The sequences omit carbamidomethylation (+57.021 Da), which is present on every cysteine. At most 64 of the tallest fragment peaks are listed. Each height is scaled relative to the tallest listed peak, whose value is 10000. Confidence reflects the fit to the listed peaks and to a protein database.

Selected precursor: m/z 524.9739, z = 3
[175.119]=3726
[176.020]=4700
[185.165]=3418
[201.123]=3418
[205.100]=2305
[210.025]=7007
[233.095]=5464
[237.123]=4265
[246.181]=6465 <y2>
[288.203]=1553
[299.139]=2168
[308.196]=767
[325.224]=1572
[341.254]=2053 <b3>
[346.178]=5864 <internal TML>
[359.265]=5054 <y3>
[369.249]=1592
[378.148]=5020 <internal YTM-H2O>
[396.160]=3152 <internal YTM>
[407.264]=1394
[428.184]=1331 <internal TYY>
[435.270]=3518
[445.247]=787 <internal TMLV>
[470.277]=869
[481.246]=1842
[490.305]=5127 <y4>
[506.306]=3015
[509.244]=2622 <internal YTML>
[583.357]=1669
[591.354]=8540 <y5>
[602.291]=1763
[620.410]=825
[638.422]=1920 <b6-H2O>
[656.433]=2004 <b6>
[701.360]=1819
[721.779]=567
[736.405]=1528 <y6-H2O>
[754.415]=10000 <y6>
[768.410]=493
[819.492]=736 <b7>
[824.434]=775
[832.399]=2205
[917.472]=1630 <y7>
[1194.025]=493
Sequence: LKVLTTYYTMLVK [secure]
Calculated monoisotopic mass: 1571.8997 Da | Precursor error: +0.1 ppm | Matched intensity: 50% | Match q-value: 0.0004 | Protein: Complement C3 (LOC106569365, A0A1S3LZ12) | Order not fixed by the main ion series: L1-V3, L4-T6, V12-K13

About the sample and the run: The sample originates from Salmo salar. Sample conditions: material: blood plasma. Proteolytic enzyme: trypsin. Mass spectrometer used: Q Exactive.